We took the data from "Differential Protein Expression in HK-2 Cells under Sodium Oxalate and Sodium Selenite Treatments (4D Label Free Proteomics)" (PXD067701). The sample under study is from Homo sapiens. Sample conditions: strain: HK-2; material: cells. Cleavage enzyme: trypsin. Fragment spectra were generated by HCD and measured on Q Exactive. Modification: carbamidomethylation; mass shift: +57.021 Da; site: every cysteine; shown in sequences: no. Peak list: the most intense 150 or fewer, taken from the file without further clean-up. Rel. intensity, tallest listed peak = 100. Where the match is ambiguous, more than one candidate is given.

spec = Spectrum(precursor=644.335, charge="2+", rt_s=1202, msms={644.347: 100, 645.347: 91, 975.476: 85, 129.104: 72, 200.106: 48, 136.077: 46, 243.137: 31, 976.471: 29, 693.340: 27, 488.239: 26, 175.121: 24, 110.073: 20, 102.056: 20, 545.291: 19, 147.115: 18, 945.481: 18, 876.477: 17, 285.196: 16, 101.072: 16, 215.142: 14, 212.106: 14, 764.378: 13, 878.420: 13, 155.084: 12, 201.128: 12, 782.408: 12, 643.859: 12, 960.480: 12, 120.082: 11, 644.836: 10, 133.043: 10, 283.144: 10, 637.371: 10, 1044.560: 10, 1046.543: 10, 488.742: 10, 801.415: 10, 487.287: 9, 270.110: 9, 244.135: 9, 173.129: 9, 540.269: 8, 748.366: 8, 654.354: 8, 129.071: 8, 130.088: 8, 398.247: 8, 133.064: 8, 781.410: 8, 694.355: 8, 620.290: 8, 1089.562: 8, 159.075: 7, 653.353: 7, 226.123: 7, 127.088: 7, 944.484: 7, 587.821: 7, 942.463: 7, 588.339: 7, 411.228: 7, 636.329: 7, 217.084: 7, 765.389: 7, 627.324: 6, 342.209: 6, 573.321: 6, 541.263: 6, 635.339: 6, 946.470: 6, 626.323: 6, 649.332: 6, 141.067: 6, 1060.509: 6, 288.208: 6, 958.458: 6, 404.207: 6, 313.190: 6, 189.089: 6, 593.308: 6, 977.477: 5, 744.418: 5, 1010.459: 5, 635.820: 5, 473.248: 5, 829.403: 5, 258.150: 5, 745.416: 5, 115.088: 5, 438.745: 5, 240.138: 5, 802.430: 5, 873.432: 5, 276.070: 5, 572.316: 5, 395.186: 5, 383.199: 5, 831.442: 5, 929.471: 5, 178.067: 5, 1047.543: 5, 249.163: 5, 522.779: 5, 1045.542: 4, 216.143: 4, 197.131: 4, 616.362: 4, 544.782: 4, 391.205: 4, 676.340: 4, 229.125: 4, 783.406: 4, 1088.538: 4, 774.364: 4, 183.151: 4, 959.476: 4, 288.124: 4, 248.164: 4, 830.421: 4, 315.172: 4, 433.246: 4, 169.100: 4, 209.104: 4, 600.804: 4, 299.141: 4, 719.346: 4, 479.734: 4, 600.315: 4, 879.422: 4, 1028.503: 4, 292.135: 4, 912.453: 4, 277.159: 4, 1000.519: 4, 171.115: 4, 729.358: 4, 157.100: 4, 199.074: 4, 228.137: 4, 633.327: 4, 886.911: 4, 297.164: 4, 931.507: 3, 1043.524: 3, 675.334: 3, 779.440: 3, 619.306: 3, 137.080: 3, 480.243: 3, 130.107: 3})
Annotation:
175.121: y1 +R
693.340: y6
764.378: y7 +A
878.420: y8 +N
975.476: y9 +P
488.239: y9(2+)
544.782: y10(2+) +L
200.106: b3 +AGA
313.190: b4 +L
675.334: y6-18
958.458: y9-17
479.734: y9-17(2+)
101.072: a2
285.196: a4
635.820: p-17(2+)
283.144: PNA internal
299.141: PNS internal
136.077: imm(Y)
137.080: imm(Y) iso1
488.742: y9(2+) iso1
879.422: y8 iso1
976.471: y9 iso1
977.477: y9 iso2
Best candidate: AGALPNAPNSYGR
Confidence: almost certain, 99%
Mods: none
Calculated monoisotopic mass: 1286.6367 Da
Intensity explained: 27%
Bonds covered: 6 of 12
Source protein: Cyclin-dependent kinase inhibitor 2A (CDKN2A, P42771)
Neutral mass: 1286.655 Da